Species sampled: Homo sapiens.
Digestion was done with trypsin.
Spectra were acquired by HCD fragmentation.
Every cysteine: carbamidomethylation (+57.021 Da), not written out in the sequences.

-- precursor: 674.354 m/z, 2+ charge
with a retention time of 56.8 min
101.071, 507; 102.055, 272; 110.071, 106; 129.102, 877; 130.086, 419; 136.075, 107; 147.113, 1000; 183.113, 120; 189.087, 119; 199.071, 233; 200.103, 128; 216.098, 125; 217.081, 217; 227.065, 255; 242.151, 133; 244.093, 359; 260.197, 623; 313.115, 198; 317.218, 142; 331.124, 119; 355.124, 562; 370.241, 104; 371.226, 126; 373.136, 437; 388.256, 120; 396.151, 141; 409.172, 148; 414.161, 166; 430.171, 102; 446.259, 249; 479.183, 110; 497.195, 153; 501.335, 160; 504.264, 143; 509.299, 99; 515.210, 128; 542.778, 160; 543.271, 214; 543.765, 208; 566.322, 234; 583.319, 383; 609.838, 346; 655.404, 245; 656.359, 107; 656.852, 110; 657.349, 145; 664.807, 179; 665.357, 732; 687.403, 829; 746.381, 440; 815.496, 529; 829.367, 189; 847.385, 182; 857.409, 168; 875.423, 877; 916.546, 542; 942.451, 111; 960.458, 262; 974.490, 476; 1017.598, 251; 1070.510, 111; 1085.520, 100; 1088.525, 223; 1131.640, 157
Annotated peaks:
y1: 147.113
y2: 260.197
y3: 388.256
y4: 501.335
y6: 687.403
y7: 815.496
y8: 916.546
y9: 1017.598
y9^2: 509.299
y10: 1131.640
y10^2: 566.322
y11^2: 609.838
b2: 217.081
b3: 331.124
b8: 847.385
b9: 960.458
b10: 1088.525
y1-H2O: 129.102
y1-NH3: 130.086
y3-NH3: 371.226
b2-H2O: 199.071
b3-H2O: 313.115
b4-H2O: 414.161
b5-H2O: 515.210
b8-H2O: 829.367
b9-H2O: 942.451
b10-H2O: 1070.510
a1: 102.055
a2: 189.087
precursor-H2O^2: 665.357
internal NT: 216.098
internal LQ: 242.151
Imm-Q: 101.071
Interpretation: ESNTTKGELQLK, strong
Mods: none
Formula: C56H98N16O22
Calculated monoisotopic mass: 1346.7042 Da
Bonds covered: 10 of 11
Organism: Homo sapiens
Order taken from the database: G7-E8